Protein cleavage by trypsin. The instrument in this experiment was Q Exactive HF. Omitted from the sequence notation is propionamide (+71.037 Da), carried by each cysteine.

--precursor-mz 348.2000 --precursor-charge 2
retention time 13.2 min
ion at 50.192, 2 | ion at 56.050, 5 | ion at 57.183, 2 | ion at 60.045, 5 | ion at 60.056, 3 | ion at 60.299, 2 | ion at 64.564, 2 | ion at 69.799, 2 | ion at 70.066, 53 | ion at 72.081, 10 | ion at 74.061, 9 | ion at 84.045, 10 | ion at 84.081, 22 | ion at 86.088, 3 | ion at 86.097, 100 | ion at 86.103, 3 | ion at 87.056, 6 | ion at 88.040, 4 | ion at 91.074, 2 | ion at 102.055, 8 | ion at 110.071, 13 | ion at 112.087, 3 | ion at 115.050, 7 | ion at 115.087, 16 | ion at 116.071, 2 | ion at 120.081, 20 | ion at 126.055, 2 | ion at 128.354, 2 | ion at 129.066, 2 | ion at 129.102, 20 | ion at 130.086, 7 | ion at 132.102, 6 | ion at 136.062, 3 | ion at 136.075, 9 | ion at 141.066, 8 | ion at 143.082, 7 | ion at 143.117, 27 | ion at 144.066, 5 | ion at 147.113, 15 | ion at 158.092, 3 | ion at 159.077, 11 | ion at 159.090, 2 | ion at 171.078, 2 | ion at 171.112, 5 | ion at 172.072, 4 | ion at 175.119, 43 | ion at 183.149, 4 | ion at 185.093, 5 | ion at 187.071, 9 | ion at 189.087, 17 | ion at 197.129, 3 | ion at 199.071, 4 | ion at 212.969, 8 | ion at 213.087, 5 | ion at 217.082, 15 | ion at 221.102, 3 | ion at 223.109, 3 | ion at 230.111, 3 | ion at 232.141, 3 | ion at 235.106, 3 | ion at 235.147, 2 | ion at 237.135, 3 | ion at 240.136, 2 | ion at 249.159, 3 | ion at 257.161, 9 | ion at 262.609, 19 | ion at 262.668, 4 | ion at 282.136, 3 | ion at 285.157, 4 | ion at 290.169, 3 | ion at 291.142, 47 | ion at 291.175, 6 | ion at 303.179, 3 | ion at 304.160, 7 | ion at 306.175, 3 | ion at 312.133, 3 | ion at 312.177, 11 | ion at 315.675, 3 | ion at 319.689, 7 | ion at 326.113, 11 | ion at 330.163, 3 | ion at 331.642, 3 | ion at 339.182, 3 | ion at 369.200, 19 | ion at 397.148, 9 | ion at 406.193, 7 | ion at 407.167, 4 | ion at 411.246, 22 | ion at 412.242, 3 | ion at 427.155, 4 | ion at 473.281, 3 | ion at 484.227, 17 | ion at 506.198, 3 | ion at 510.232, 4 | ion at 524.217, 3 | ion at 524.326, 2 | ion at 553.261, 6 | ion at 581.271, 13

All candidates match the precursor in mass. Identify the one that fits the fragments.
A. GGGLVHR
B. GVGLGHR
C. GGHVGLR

The answer is A, GGGLVHR. How many b and y ions match? 10 for A, 4 for B and 4 for C.

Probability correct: 98%
Peak annotations:
mz,ion
86.097,immonium L/I
175.119,y1+
411.246,y3+
110.071,immonium H
312.177,y2+
72.081,immonium V
257.161,a4+
319.689,y6++
115.050,b2+
87.056,a2+
291.175,y5++
285.157,b4+
172.072,b3+
262.668,y4++
158.092,y1-NH3+
112.087,immonium R-NH3
524.326,y4+